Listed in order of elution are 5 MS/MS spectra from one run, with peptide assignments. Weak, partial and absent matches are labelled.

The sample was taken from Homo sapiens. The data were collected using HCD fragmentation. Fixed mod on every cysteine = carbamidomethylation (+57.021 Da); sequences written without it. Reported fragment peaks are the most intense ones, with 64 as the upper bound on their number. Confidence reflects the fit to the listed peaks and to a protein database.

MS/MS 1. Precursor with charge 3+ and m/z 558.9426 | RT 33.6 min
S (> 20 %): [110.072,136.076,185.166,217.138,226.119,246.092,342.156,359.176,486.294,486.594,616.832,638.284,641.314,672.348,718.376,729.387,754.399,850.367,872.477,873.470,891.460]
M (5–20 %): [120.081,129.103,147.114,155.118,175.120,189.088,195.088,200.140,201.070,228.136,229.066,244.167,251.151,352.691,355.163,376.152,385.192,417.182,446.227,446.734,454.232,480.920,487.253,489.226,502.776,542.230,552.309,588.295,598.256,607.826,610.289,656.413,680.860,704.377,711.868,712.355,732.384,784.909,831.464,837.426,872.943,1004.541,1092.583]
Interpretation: SEPQEVLHIGSAHNR picked at isotope +1
P(correct): 0.90
Other candidates: nothing close
Precursor neutral mass: 1673.806 Da (M+1 peak)
Stretches of unproven order: S1-E2, G10-N14
Fragment assignments: 175.120 y1 | 641.314 y6 | 754.399 y7 | 891.460 y8 | 1004.541 y9 | 502.776 y9^2+ | 552.309 y10^2+ | 616.832 y11^2+ | 680.860 y12^2+ | 729.387 y13^2+ | 486.594 y13^3+ | 607.826 y11-H2O^2+ | 672.348 y12-NH3^2+ | 784.909 y14-H2O^2+ | 189.088 a2 | 837.426 prec^2+ | 355.163 int(EPQ) | 454.232 int(PQEV) | 704.377 int(PQEVLH) | 110.072 immonium H

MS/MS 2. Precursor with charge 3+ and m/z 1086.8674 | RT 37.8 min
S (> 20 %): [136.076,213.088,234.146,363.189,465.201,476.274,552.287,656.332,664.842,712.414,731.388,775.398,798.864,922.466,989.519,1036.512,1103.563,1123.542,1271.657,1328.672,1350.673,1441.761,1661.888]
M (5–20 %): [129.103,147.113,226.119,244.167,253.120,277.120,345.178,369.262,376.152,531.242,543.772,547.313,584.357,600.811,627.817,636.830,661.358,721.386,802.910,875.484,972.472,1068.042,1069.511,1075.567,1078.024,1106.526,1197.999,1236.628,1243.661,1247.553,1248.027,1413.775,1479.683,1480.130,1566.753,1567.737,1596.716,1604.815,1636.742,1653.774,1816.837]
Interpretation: RVITNQYNNPAGLYSSENISNFNNALESK picked at isotope +1
P(correct): 0.90
Other candidates: nothing close
Precursor neutral mass: 3257.580 Da (M+1 peak)
Stretches of unproven order: R1-I3, T4-N5, S16-E17
Fragment assignments: 147.113 y1 | 234.146 y2 | 363.189 y3 | 476.274 y4 | 547.313 y5 | 661.358 y6 | 775.398 y7 | 922.466 y8 | 1036.512 y9 | 1123.542 y10 | 1236.628 y11 | 1350.673 y12 | 1566.753 y14 | 1653.774 y15 | 1816.837 y16 | 1078.024 y20^2+ | 369.262 b3 | 584.357 b5 | 712.414 b6 | 875.484 b7 | 989.519 b8 | 1103.563 b9 | 552.287 b9^2+ | 600.811 b10^2+ | 1271.657 b11 | 1328.672 b12 | 664.842 b12^2+ | 1441.761 b13 | 721.386 b13^2+ | 1604.815 b14 | 802.910 b14^2+ | 1068.042 b19^2+ | 129.103 y1-H2O | 345.178 y3-H2O | 1106.526 y10-NH3 | 1636.742 y15-NH3 | 1069.511 y20-NH3^2+ | 543.772 b9-NH3^2+ | 627.817 b11-NH3^2+ | 656.332 b12-NH3^2+ | 1075.567 a9 | 1243.661 a11 | 1413.775 a13 | 226.119 int(PAG) | 136.076 immonium Y

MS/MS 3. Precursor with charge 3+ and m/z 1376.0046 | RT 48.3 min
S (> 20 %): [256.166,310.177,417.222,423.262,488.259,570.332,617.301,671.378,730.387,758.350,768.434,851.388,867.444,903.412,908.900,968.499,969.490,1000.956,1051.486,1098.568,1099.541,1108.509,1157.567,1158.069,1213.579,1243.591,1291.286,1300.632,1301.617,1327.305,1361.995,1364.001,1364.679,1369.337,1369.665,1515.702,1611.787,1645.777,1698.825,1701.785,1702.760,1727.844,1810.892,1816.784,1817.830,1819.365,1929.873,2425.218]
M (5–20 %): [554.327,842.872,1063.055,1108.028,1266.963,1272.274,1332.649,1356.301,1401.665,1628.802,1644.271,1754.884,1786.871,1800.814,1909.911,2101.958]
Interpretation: SRVTPGSKAALANLCIGDVITAIDGENTSNMTHLEAQNR picked at isotope +1
P(correct): 0.50
Other candidates: SRVTPGSKAALAN(deam)LCIGDVITAIDGENTSNMTHLEAQNR (0.40)
A deamidated peptide is hard to tell from a heavier isotope of the unmodified one.
Precursor neutral mass: 4124.992 Da (M+1 peak)
Fragment assignments for the first candidate: 417.222 y3 | 488.259 y4 | 617.301 y5 | 730.387 y6 | 867.444 y7 | 968.499 y8 | 1099.541 y9 | 1213.579 y10 | 1401.665 y12 | 1515.702 y13 | 758.350 y13^2+ | 1701.785 y15 | 851.388 y15^2+ | 1816.784 y16 | 908.900 y16^2+ | 1929.873 y17 | 1000.956 y18^2+ | 2101.958 y19 | 1051.486 y19^2+ | 1108.028 y20^2+ | 1157.567 y21^2+ | 1243.591 y23^2+ | 570.332 b12^2+ | 1754.884 b34^2+ | 842.872 y15-NH3^2+ | 1810.892 b35-NH3^2+ | 256.166 int(AAL) | 1158.069 y21^2+ 13C

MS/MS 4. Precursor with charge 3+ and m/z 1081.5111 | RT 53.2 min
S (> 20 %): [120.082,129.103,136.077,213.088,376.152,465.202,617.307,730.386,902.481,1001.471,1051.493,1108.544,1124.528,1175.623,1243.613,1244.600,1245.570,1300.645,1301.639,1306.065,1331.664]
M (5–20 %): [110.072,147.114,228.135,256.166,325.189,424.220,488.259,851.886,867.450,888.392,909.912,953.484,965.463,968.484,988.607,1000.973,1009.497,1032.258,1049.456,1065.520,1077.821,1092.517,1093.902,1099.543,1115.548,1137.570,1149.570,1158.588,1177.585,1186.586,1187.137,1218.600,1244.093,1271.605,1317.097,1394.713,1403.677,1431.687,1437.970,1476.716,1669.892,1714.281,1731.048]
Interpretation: ALAN(deam)LCIGDVITAIDGENTSNMTHLEAQNR
P(correct): 0.40
Other candidates: ALANLCIGDVITAIDGENTSN(deam)MTHLEAQNR (0.20); ALANLCIGDVITAIDGENTSNMTHLEAQNR picked at isotope +1 (0.15); ALANLCIGDVITAIDGEN(deam)TSNMTHLEAQNR (0.15)
Precursor neutral mass: 3241.511 Da
Fragment assignments for the first candidate: 488.259 y4 | 617.307 y5 | 730.386 y6 | 867.450 y7 | 968.484 y8 | 1099.543 y9 | 965.463 y17^2+ | 1000.973 y18^2+ | 1051.493 y19^2+ | 1243.613 y23^2+ | 256.166 b3 | 110.072 immonium H | 1001.471 y18^2+ 13C

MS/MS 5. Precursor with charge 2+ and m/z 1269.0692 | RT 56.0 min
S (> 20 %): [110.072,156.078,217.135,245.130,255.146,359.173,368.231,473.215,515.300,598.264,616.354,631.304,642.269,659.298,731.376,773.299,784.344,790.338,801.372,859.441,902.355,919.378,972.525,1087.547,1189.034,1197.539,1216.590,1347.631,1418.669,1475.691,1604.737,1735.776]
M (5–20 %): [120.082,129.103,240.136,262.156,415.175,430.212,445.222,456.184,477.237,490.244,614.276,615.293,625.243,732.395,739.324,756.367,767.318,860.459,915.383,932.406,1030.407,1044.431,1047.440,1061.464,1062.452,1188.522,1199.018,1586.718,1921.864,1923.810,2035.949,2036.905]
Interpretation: AAPFNNWMEGAMEDLQDTFIVH picked at isotope +1
P(correct): 0.90
Other candidates: nothing close
Precursor neutral mass: 2536.124 Da (M+1 peak)
Stretches of unproven order: F4-N6
Fragment assignments: 156.078 y1 | 255.146 y2 | 368.231 y3 | 515.300 y4 | 616.354 y5 | 731.376 y6 | 859.441 y7 | 972.525 y8 | 1087.547 y9 | 1216.590 y10 | 1347.631 y11 | 1418.669 y12 | 1475.691 y13 | 1604.737 y14 | 1735.776 y15 | 1921.864 y16 | 1197.539 y20^2+ | 240.136 b3 | 615.293 b6 | 801.372 b7 | 932.406 b8 | 1061.464 b9 | 1586.718 y14-H2O | 1188.522 y20-H2O^2+ | 1189.034 y20-NH3^2+ | 598.264 b6-NH3 | 784.344 b7-NH3 | 915.383 b8-NH3 | 1044.431 b9-NH3 | 217.135 int(PF-CO) | 245.130 int(PF) | 359.173 int(PFN) | 415.175 int(NNW) | 430.212 int(APFN) | 473.215 int(PFNN) | 477.237 int(DTFI) | 659.298 int(PFNNW) | 790.338 int(PFNNWM) | 110.072 immonium H | 120.082 immonium F